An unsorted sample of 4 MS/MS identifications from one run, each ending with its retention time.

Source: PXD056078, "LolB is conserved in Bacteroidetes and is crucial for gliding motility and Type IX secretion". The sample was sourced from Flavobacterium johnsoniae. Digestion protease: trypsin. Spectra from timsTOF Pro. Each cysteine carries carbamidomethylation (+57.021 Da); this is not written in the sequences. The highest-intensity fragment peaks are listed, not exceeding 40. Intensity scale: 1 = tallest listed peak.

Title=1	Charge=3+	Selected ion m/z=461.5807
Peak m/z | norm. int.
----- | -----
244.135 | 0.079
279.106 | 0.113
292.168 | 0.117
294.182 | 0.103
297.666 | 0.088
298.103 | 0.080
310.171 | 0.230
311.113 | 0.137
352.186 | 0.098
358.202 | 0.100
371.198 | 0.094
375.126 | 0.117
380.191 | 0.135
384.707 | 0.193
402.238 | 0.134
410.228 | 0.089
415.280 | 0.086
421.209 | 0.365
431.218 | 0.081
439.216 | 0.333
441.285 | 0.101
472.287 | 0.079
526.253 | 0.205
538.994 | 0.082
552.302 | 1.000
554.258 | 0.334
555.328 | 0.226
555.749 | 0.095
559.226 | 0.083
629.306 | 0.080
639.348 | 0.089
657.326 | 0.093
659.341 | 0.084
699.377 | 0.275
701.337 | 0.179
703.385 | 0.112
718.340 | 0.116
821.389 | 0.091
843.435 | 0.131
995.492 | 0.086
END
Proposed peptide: LKAGANEFLEYK
Confidence in the match: 99%
Assignments: {"292.168": "y2-H2O", "310.171": "y2", "421.209": "y3-H2O", "439.216": "y3", "441.285": "b5", "552.302": "y4", "555.328": "b6", "699.377": "y5", "995.492": "y8-H2O"}
Recorded at 28.5 min

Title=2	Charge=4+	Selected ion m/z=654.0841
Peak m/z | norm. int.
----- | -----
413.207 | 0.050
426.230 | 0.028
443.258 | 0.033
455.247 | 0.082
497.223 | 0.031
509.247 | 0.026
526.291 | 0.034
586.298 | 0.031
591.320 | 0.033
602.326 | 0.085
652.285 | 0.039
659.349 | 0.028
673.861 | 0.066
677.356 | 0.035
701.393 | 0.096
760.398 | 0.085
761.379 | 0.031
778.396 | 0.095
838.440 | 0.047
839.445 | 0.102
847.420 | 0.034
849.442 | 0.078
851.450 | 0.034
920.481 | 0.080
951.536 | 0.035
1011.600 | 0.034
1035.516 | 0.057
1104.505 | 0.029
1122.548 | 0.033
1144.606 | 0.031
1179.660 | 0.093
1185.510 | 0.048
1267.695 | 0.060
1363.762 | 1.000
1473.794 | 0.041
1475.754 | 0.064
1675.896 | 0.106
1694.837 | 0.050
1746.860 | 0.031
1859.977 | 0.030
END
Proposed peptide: KSQVFSTAADSQPSVEIHVLQGER
Confidence in the match: 99%
Assignments: {"426.230": "b4-NH3", "443.258": "b4", "455.247": "y12+++", "509.247": "b10-H2O++", "602.326": "y5", "659.349": "b6-H2O", "673.861": "y12-NH3++", "677.356": "b6", "701.393": "y6", "760.398": "b7-H2O", "761.379": "b7-NH3", "778.396": "b7", "838.440": "y7", "847.420": "y15++", "849.442": "b8", "920.481": "b9", "951.536": "y8", "1035.516": "b10", "1122.548": "b11", "1179.660": "y10", "1473.794": "y13-H2O", "1746.860": "y16-H2O"}
Recorded at 33.9 min

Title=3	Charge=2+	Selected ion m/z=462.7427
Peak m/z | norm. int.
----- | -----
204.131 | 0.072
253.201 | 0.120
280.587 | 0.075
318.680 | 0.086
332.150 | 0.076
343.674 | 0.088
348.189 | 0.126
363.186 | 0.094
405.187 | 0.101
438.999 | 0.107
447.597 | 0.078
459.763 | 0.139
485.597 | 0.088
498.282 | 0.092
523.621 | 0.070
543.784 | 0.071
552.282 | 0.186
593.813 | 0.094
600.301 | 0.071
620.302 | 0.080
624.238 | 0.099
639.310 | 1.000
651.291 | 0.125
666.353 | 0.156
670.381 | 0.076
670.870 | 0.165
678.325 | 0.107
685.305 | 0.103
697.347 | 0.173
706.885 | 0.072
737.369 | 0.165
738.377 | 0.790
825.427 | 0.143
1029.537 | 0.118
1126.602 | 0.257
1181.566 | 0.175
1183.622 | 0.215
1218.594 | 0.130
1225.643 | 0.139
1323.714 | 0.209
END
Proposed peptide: SVVSGFSGGK
Confidence in the match: 99%
Assignments: {"204.131": "y2", "348.189": "y4", "552.282": "y6", "639.310": "y7", "738.377": "y8"}
Recorded at 20.6 min

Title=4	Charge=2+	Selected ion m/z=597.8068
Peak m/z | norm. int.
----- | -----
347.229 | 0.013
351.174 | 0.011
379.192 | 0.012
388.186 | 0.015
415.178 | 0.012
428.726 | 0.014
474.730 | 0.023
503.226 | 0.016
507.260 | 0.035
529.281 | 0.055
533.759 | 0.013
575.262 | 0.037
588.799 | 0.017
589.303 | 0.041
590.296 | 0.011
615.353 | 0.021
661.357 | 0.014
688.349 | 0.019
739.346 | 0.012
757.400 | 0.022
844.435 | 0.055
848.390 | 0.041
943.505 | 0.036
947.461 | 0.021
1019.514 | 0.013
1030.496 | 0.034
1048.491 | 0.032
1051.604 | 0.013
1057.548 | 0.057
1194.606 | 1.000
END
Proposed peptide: HNVSHLCVTK
Confidence in the match: 99%
Assignments: {"347.229": "y3", "351.174": "b3", "507.260": "y4", "529.281": "y9++", "575.262": "b5", "588.799": "parent-H2O++", "589.303": "parent-NH3++", "688.349": "b6", "757.400": "y6", "844.435": "y7", "848.390": "b7", "943.505": "y8", "947.461": "b8", "1030.496": "b9-H2O", "1048.491": "b9", "1057.548": "y9", "1194.606": "parent"}
Recorded at 11.1 min